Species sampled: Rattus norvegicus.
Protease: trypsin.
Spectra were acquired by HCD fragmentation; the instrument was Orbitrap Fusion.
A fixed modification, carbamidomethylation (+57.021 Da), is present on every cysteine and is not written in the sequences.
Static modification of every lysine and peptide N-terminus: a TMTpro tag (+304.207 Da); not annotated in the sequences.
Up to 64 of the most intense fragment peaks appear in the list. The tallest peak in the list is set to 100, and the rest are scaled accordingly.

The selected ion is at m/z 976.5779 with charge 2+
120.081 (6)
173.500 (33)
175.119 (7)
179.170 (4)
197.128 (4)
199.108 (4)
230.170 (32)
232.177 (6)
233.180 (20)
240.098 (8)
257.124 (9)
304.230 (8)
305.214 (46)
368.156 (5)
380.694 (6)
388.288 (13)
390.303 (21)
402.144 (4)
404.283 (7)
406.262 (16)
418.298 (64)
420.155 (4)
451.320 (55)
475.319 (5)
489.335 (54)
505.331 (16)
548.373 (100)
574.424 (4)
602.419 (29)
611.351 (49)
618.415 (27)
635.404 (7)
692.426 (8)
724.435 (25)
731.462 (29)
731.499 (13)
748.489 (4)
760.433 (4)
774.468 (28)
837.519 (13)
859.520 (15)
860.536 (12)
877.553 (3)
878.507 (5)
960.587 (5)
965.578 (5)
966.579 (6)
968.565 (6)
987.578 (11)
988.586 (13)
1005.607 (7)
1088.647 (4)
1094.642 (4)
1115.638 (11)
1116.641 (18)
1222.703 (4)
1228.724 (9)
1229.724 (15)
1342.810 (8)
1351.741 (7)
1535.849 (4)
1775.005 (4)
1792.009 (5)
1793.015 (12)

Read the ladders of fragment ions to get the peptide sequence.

With a charge of 2+, the precursor at m/z 976.5779 amounts to 1951.141 Da as a neutral molecule.

y ladder, starting at 19.018 for water plus a proton, read from the C-terminus:
y1 451.320: +432.302 = K(+304.21)
y2 611.351: +160.031 = C(+57.02)
y3 724.435: +113.084 = L/I
y4 837.519: +113.084 = L/I
y5 965.578: +128.059 = Q
From the final y ion to the whole peptide (MH+): 986.57 = an open gap

The b ladder begins at 1.007 (a proton) and is read from the N-terminus:
b1 418.298: +417.291 = L/I with the terminal +304.21
b2 489.335: +71.037 = A
b3 602.419: +113.084 = L/I
b4 731.462: +129.043 = E
b5 859.520: +128.058 = Q
b6 987.578: +128.058 = Q
b7 1115.638: +128.060 = Q
b8 1228.724: +113.086 = L/I
From the last b ion to the whole peptide (MH+, less water): 705.41 = an open gap

The spectrum matches LALEQQQLICK, whose calculated mass is 1951.142 Da. These steps cannot tell L from I.

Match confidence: 99%
Peaks accounted for:
tag ion 305.21
a1 390.30
b1 418.30
y1 451.32
b2 489.34
a3 574.42
b3 602.42
y2 611.35
y3 724.44
b4 731.46
y4 837.52
b5 859.52
y5 965.58
y5 13C 966.58
b6 987.58
b6 13C 988.59
b7 1115.64
b8 1228.72
Probably mixed in: TVIIEQSWGSPK [z=2] - b2 505.33, y2 548.37, b3 618.42, y3 635.40, y4 692.43, b4 731.50, b5 860.54, y5 878.51